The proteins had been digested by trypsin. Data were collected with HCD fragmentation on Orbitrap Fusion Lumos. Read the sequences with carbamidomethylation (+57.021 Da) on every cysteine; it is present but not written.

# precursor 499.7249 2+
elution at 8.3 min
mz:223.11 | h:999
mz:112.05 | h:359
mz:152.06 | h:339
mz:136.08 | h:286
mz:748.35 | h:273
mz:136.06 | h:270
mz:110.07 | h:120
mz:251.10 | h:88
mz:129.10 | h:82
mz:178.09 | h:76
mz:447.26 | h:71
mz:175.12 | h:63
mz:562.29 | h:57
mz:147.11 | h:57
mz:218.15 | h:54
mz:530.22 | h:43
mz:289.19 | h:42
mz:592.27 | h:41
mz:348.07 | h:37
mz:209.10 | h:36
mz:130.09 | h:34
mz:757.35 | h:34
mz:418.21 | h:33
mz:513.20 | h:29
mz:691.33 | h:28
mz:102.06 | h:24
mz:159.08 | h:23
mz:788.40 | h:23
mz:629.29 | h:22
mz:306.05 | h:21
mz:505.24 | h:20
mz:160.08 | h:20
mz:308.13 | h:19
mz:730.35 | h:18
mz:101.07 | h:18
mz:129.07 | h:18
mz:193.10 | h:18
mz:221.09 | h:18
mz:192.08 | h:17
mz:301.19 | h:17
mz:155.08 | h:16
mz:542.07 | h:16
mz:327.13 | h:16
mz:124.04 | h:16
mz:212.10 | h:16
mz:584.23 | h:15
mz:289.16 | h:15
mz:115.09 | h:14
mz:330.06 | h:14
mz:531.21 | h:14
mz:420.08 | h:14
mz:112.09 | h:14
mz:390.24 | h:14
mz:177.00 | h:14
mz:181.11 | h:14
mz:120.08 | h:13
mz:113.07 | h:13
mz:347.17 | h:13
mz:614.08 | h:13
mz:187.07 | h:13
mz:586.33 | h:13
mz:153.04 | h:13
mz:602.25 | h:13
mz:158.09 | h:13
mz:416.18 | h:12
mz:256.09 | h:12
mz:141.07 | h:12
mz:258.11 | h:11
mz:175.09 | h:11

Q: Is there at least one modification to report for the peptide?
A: No, there is none to report.

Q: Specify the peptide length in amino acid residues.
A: 10 residues long.

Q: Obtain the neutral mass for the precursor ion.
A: 997.435 Da, found by subtracting 1.00728 from the m/z and multiplying the difference by 2.

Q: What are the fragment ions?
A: 147.11 y1; 218.15 y2; 289.19 y3; 390.24 y4; 447.26 y5; 562.29 y6; 691.33 y7; 748.35 y8; 251.10 b2; 308.13 b3; 129.10 y1-H2O; 130.09 y1-NH3; 730.35 y8-H2O; 223.11 a2; 141.07 int. GT-H2O; 159.08 int. GT; 187.07 int. GE; 193.10 int. YG-CO; 221.09 int. YG; 102.06 immonium E; 136.08 immonium Y

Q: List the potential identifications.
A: SYGEDGTAAK
Reliability: 99%

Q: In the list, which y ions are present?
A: y1, y2, y3, y4, y5, y6, y7 and y8.

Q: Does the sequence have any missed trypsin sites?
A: None.

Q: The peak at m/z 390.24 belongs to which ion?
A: You are looking at y4 at m/z 390.24, which corresponds to the last 4 residues (TAAK), charge 1+.

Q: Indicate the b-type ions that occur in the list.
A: b2 and b3.